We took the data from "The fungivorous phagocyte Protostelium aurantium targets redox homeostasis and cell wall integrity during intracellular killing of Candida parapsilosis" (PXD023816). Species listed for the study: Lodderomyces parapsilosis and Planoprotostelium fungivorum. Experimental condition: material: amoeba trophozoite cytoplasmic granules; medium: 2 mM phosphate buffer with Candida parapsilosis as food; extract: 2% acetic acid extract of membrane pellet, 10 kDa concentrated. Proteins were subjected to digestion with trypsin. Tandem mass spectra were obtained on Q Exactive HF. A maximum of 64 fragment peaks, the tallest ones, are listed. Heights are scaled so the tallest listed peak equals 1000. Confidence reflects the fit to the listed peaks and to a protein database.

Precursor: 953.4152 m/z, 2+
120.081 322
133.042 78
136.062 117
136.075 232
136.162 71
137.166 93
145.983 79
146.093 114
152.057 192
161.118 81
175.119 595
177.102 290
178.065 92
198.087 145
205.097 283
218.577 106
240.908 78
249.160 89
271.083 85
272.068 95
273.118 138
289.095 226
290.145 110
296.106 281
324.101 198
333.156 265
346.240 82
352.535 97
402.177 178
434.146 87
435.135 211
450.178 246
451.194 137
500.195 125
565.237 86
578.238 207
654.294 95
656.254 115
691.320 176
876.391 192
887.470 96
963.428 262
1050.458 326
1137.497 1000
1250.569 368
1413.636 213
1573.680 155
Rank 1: GFQC[Carbamidomethyl]YISSSGQLQC[Carbamidomethyl]DR
Est. probability: 99%
Mods: carbamidomethylation on C4 and carbamidomethylation on C14; Precursor mass error: +0.7 ppm; Bond coverage: 13 of 15; Source protein: LamG-like jellyroll fold domain-containing protein (PROFUN_02976, A0A2P6NX76); Location: 177-192; Measured neutral mass: 1904.816 Da; Residues the ladder does not order: G1-F2, G10-Q11
Identified fragments: Imm-F at 120.081, Imm-C(cam) at 133.042, Imm-Y at 136.075, y1 at 175.119, a2 at 177.102, b2 at 205.097, y2-NH3 at 273.118, int QC[Carbamidomethyl] at 289.095, y2 at 290.145, int C[Carbamidomethyl]Y-CO at 296.106, int C[Carbamidomethyl]Y at 324.101, b3 at 333.156, int LQC[Carbamidomethyl] at 402.177, y3 at 450.178, y4 at 578.238, b5 at 656.254, y5 at 691.320, y7 at 876.391, y8 at 963.428, y9 at 1050.458, y10 at 1137.497, y11 at 1250.569, y12 at 1413.636, y13 at 1573.680